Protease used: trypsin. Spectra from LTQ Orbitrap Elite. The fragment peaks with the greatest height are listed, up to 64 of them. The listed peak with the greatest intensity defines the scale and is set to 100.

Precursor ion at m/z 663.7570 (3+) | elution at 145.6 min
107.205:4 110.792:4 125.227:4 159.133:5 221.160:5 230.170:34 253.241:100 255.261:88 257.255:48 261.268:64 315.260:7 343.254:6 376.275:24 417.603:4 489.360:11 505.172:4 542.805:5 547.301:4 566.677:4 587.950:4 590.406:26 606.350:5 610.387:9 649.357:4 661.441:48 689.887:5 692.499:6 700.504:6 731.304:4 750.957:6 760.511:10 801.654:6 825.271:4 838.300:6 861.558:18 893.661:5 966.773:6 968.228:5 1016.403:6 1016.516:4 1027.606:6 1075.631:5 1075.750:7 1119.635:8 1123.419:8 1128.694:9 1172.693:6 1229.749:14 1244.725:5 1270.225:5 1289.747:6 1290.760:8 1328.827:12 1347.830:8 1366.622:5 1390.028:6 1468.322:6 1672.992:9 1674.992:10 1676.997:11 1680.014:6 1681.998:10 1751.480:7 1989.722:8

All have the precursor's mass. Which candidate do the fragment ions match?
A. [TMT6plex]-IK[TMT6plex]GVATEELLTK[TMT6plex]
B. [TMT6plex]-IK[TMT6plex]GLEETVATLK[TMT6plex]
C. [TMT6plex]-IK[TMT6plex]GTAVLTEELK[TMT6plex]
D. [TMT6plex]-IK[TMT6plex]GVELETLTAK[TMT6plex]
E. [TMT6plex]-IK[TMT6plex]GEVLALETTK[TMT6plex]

The answer is B.

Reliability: 99%
Fragment ions: 230.170 [cleaved tag]; 315.260 [a1]; 343.254 [b1]; 376.275 [y1]; 489.360 [y2]; 590.406 [y3]; 661.441 [y4]; 700.504 [b2]; 750.957 [b10^2+]; 760.511 [y5]; 861.558 [y6]; 1119.635 [y8]; 1128.694 [b6]; 1229.749 [b7]; 1289.747 [y10]; 1290.760 [y10 isotope]; 1328.827 [b8]